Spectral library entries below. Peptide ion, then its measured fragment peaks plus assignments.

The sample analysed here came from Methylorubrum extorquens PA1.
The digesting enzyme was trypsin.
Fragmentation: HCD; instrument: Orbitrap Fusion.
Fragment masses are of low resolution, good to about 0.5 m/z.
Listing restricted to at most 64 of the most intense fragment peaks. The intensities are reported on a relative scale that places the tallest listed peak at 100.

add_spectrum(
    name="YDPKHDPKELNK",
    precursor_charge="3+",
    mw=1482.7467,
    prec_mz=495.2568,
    mz=[129.05,130.16,136.01,147.15,206.84,208.01,226.14,231.07,233.15,251.11,253.12,279.11,346.32,347.25,352.49,355.55,356.38,363.27,364.88,365.90,374.36,397.27,402.77,405.30,406.31,409.31,453.58,455.61,460.07,460.94,462.30,468.41,477.09,478.32,479.40,482.23,485.42,490.97,491.90,503.38,504.31,530.28,539.86,575.11,583.51,585.80,591.35,594.73,596.61,600.44,601.49,603.67,604.59,623.46,631.52,632.46,634.55,670.13,728.64,729.57,756.45,757.53,980.69,981.72],
    intensity=[23,2,11,5,2,2,17,3,6,10,5,7,2,3,2,4,8,2,100,3,3,2,8,2,2,4,2,3,2,2,2,2,3,28,7,3,3,7,2,10,4,2,5,2,3,3,2,5,2,2,3,23,2,2,11,2,3,2,7,2,18,5,3,2],
    ion=["y1-H2O","","imm(Y)","y1","","","","","","a2","","b2","","","","","","","y6²⁺","","y3","","","","","","","","","","","","","","","","y4-H2O","y8²⁺","","y4","","","","","","","","","","","","y10²⁺ or b10-H2O²⁺","","b5-H2O","y5","y5+i","","","y6","y6+i","b6","b6+i","y8",""]
)
Probability: 0.99

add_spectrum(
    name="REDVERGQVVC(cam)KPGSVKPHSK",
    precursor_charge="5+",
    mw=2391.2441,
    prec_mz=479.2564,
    mz=[129.09,130.12,133.07,155.01,234.37,235.17,242.18,271.13,272.16,289.16,313.07,323.29,341.25,371.28,396.10,401.26,420.53,421.73,430.44,450.33,451.24,460.06,461.18,468.63,469.45,472.16,476.10,486.02,486.95,499.20,518.82,521.56,522.38,533.08,535.52,536.59,540.92,545.24,551.13,560.75,562.69,566.91,567.54,571.16,579.99,585.07,586.00,590.74,593.95,599.99,613.11,619.64,620.44,643.25,651.12,651.90,665.21,666.21,673.68,674.32,729.18,730.12,936.65,937.67],
    intensity=[100,15,10,8,26,28,7,9,11,14,40,7,8,8,7,24,16,7,9,10,9,27,8,90,43,18,32,91,13,13,7,58,7,10,91,16,33,10,8,11,32,24,32,25,9,93,15,40,18,10,15,22,8,17,21,9,53,10,20,10,47,17,15,9],
    ion=["","","","","y2","","","","","","","","","y3","","b3","y8²⁺","","","y4-H2O","","","","y4","","","parent-H2O⁵⁺","b8²⁺","","","b13³⁺","","","y10²⁺","b9²⁺","","","","","","","","","","","b10²⁺","","","","b16³⁺","y11²⁺","","","","","","","","","","b12²⁺","","y9","y9+i"]
)
Probability: 0.99

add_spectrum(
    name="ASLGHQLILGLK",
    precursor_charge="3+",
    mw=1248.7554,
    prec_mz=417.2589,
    mz=[110.19,129.11,130.18,131.09,143.09,146.03,147.07,157.12,158.13,159.04,167.10,171.12,173.09,175.12,187.10,195.03,215.17,242.26,249.00,266.02,284.28,290.18,302.09,308.26,317.27,318.30,319.18,323.13,340.32,345.27,347.00,395.34,412.33,430.40,431.35,436.38,443.87,461.50,462.37,472.93,481.76,490.23,508.37,537.85,538.53,543.57,544.67,546.82,549.59,564.22,581.67,590.36,621.48,636.59,646.56,647.45,648.49,656.53,657.63,662.56,719.69,767.56,784.68,785.73],
    intensity=[22,62,66,86,22,13,72,32,16,31,19,18,53,13,35,49,20,23,14,19,22,12,14,17,72,17,21,19,12,18,15,21,13,62,16,14,18,71,15,46,20,100,20,24,18,22,15,65,27,13,15,66,27,14,14,30,43,43,24,19,19,37,40,47],
    ion=["imm(H)","y1-H2O","","a2","","","y1","","","b2","","","","","","","","y2-H2O","","","","","","","y3","","","","","","","","y4-H2O","y4","y4+i","","","y8²⁺","","","","y9²⁺","","","","y5 or b11-H2O²⁺","","y10²⁺","","","","y11²⁺","","","","","","y6","y6+i","","","","y7",""]
)
Probability: 0.99

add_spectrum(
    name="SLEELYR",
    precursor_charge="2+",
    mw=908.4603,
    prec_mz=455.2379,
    mz=[120.15,129.12,130.04,136.06,141.04,158.05,168.97,173.03,174.10,175.15,185.20,201.19,202.18,206.14,210.64,212.09,213.20,215.15,235.06,242.55,243.23,249.26,259.14,267.82,277.32,279.10,282.22,283.18,284.13,300.16,317.02,321.26,338.25,342.15,354.24,372.21,396.11,416.96,424.24,427.19,446.21,451.34,452.39,457.60,472.42,483.06,493.38,502.35,510.97,518.44,527.52,551.26,562.51,576.47,580.42,581.53,599.46,680.06,691.61,692.48,698.58,709.50,710.55,739.33],
    intensity=[12,5,2,17,1,2,1,100,8,9,11,18,2,2,2,2,9,3,3,3,1,2,2,2,2,2,2,2,1,1,2,3,13,2,2,2,2,2,3,2,2,9,4,2,2,3,2,2,2,2,2,3,2,2,24,5,6,2,7,4,4,54,15,1],
    ion=["","","","imm(Y)","","","","a2","","y1","","b2","","","","","","","","","","","","","","","","","","","","y2-NH3","y2","","","","","","","","","y3","y3+i","","","","","","","","","","","","y4","y4+i","","","","","","y5","y5+i",""]
)
Probability: 0.99

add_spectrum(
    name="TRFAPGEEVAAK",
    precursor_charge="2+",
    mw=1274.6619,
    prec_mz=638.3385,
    mz=[120.05,129.18,147.11,206.69,218.12,255.06,260.21,276.09,289.02,369.08,377.33,382.67,388.27,405.28,429.92,436.27,444.63,453.20,468.20,481.54,494.38,503.95,513.31,515.13,517.40,518.28,520.11,522.59,530.07,544.44,546.38,551.32,560.44,561.60,564.33,565.28,566.29,568.65,585.66,608.00,624.12,628.84,629.90,630.76,636.30,641.59,712.52,756.41,759.49,819.93,853.66,860.66,870.58,871.69,888.56,901.35,987.74,988.51,1004.70,1018.72,1058.64,1129.79,1130.67,1261.01],
    intensity=[12,43,43,9,25,16,7,9,24,14,8,8,24,10,8,7,9,13,8,7,9,14,25,7,12,9,15,10,16,9,9,11,14,10,15,9,7,9,7,100,13,6,11,7,8,9,8,7,10,11,8,11,10,7,49,7,12,9,8,22,38,29,7,10],
    ion=["imm(F)","y1-H2O","y1","","y2","","","","","","a3","","y4 or b3-NH3","b3","","","","","","","b9²⁺","","","","y5","","","","b10²⁺","","","","","","","","","","","","","","","","","","","","b7","","y9-H2O","","b8-H2O","","b8","","b9","","","y10","b10","b11","b11+i",""]
)
Probability: 0.98